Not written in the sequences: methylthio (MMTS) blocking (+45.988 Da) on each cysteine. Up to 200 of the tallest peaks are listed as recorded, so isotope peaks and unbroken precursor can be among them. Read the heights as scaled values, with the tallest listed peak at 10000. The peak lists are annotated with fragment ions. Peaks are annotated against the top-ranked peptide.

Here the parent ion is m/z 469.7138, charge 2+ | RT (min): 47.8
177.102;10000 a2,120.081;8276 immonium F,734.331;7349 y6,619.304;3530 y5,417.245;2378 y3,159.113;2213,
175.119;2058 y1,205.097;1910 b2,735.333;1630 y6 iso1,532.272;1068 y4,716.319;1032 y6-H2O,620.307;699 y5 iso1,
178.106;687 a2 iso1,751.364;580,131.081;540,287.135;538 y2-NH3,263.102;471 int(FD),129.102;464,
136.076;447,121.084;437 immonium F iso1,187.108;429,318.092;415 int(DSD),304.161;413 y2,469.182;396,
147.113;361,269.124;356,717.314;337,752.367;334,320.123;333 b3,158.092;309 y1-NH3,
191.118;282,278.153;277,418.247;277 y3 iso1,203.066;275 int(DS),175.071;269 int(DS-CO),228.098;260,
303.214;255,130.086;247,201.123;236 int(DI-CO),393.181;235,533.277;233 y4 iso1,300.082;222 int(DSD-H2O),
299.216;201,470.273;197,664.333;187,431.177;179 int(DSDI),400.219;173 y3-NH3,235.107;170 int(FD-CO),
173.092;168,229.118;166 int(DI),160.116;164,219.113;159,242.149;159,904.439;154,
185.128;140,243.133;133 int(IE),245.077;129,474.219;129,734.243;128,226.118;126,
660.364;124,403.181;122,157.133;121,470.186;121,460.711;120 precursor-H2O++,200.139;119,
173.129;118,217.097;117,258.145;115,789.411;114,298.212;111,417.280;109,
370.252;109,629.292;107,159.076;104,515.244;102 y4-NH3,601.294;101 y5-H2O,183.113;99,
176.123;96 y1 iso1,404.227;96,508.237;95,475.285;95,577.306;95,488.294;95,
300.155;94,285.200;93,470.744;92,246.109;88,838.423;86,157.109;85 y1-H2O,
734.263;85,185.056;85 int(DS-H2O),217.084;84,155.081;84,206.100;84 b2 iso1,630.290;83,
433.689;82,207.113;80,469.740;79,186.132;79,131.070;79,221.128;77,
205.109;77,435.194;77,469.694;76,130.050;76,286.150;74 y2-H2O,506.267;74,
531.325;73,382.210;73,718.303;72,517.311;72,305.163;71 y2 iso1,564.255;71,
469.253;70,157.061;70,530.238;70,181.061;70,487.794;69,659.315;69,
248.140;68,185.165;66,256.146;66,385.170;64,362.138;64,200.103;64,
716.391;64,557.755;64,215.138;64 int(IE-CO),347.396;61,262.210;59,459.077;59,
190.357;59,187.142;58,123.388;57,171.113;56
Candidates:
1. GFDSDIER (confidence 99%)
Mods: none | Molecular formula: C39H59N11O16 | Monoisotopic mass: 937.4141 Da | Backbone bonds with an ion: 6 of 7 | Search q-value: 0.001 | From protein: CAAX prenyl protease 2/Lysostaphin resistance protein A-like domain-containing protein (AXG93_1502s1150, A0A176WFF5) | Location: 46-53 | Measured neutral mass: 937.413 Da | Residues whose order the peaks leave open: G1-F2

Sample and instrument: The sample was taken from Marchantia polymorpha. Protein cleavage by trypsin. The fragmentation method was HCD, and the measurements were made on Orbitrap Exploris 480.